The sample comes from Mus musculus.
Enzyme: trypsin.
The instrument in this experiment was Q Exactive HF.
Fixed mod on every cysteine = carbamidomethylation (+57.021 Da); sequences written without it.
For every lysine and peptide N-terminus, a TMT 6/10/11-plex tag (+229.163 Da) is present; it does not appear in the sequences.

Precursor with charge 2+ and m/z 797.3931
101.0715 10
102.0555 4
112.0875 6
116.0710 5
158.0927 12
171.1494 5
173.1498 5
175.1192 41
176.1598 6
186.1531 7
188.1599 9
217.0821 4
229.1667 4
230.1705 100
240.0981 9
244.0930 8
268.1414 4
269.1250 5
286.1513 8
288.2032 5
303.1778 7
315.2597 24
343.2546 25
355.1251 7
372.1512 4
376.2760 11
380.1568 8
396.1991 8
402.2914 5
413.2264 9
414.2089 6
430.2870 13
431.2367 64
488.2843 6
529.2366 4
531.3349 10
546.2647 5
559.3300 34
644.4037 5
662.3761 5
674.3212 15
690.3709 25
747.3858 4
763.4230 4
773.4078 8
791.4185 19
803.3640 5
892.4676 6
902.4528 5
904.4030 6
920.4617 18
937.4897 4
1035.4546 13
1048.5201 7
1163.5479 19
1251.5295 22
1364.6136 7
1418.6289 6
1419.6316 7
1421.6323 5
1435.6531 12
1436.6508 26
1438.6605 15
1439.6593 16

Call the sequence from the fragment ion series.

The precursor's neutral mass is 1592.772 Da, given m/z 797.3931 and charge 2+.

Here is the y series, read from the C-terminus and starting from water plus a proton (19.018):
y1 175.1192: +156.1014 = R
y2 303.1778: +128.0586 = Q
y3 431.2367: +128.0589 = Q
y4 546.2647: +115.0280 = D
y5 674.3212: +128.0565 = Q
y6 803.3640: +129.0428 = E
y8 1035.4546: +232.0906 = a gap that may be M + T (this step gives no order)
y10 1251.5295: +216.0749 = a gap that may be D + T, or E + S (this step gives no order)
Step from the final y ion to the whole peptide (MH+): 342.25 = L/I with the terminal +229.16

b ions: N-terminus first, starting mass one proton (1.007):
b1 343.2546: +342.2473 = L/I with the terminal +229.16
b2 430.2870: +87.0324 = S
b3 559.3300: +129.0430 = E
b4 690.3709: +131.0409 = M
b5 791.4185: +101.0476 = T
b6 920.4617: +129.0432 = E
b7 1048.5201: +128.0584 = Q
b8 1163.5479: +115.0278 = D
From the last b ion to the whole peptide (MH+ - H2O): 412.22 = a stretch that the mass alone does not identify

The matching sequence is LSEMTEQDQQR, which has a calculated mass of 1592.767 Da. These steps cannot tell L from I.

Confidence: 0.99
Assignments: 230.1705 whole tag | 431.2367 y3 | 175.1192 y1 | 559.3300 b3 | 690.3709 b4 | 343.2546 b1 | 315.2597 a1 | 1251.5295 y10 | 1163.5479 b8 | 791.4185 b5 | 920.4617 b6 | 674.3212 y5 | 430.2870 b2 | 1035.4546 y8 | 158.0927 y1-NH3 | 531.3349 a3 | 101.0715 Q immonium | 413.2264 y3-H2O | 244.0930 internal QD | 773.4078 b5-H2O | 286.1513 y2-NH3 | 1048.5201 b7 | 303.1778 y2 | 112.0875 R-NH3 immonium | 414.2089 y3-NH3 | 892.4676 a6 | 662.3761 a4 | 803.3640 y6 | 546.2647 y4 | 402.2914 a2 | 902.4528 b6-H2O | 372.1512 internal QDQ | 763.4230 a5 | 217.0821 internal SE | 529.2366 y4-NH3 | 102.0555 E immonium